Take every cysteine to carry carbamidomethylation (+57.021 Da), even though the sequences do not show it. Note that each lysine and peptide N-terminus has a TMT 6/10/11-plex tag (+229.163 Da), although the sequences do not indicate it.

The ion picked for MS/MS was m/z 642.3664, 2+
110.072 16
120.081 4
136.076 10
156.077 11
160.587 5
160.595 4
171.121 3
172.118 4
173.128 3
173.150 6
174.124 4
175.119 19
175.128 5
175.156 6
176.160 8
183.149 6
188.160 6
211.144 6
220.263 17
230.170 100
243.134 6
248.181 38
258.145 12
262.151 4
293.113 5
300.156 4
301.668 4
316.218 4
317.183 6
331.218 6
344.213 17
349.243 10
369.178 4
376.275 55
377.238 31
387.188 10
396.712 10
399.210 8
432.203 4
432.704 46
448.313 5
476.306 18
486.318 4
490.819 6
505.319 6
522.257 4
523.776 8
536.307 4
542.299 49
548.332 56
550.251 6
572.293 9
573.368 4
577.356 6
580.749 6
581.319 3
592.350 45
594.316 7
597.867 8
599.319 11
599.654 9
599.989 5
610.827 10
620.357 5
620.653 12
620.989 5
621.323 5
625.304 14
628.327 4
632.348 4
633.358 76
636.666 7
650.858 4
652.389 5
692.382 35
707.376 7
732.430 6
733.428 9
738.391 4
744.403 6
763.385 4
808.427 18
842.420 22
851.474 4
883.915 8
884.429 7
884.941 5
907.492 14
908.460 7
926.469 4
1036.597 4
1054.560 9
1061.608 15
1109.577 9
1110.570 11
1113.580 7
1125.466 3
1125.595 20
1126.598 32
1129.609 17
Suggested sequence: AIYDESK
Chance of being right: 0.55
Measured neutral mass: 1282.718 Da
Peak assignments: [(136.076, "imm(Y)"), (230.170, "intact tag"), (376.275, "y(1)"), (577.356, "b(3)"), (592.350, "y(3)"), (633.358, "precursor-H2O²⁺"), (692.382, "b(4)"), (707.376, "y(4)"), (908.460, "b(6)")]

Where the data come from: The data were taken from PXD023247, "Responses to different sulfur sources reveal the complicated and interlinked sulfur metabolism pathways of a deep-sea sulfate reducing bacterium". The sample was taken from Oceanidesulfovibrio marinus. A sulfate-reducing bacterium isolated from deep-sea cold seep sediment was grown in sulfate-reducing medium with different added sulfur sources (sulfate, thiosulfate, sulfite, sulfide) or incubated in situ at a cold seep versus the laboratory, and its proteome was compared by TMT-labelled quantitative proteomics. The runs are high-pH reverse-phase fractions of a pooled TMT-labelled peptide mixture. Conditions of this sample: run type: fraction series; strain: CS1; material: cells. The proteins were cleaved with trypsin. The peptide ions were fragmented by HCD; the mass spectrometer was Q Exactive Plus.